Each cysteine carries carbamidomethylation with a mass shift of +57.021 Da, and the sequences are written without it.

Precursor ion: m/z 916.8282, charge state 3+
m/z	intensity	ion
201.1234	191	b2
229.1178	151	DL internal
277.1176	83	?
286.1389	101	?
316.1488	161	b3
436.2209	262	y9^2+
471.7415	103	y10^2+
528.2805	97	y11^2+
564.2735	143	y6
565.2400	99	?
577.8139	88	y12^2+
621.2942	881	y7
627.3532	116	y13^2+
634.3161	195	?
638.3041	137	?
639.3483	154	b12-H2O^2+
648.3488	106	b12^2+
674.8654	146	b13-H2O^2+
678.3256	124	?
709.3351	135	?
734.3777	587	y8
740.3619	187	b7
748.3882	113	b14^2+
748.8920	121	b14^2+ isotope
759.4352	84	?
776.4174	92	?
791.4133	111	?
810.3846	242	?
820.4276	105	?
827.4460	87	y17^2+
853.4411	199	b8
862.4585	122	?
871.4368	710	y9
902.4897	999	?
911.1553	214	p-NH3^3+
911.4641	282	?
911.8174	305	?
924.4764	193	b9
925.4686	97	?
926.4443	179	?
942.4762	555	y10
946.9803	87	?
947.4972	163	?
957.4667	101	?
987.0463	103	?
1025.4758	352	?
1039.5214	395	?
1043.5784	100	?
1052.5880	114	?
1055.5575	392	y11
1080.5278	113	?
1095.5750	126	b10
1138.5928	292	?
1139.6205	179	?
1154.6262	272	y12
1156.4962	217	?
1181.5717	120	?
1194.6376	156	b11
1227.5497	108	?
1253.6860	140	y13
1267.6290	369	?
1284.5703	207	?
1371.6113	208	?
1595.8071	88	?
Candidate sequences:
* TVDLSSHLAK(carb)VTAEVVLAHLGGGSTSR, high, 99%
Chemical formula: C117H198N36O40
Precursor error: +2.2 ppm
Explained intensity: 49%
Bonds covered: 16 of 26
Protein match: Dolichyl-diphosphooligosaccharide--protein glycosyltransferase subunit 1 (RPN1, P04843)
Taxon: Homo sapiens
Observed mass: 2747.463 Da
Order taken from the database: T1-V2, L4-H7, A13-E14, G22-R27

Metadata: Sample source (organism): Homo sapiens. Conditions of this sample: strain: LoVo. The digest was prepared with trypsin. Fragmentation by HCD.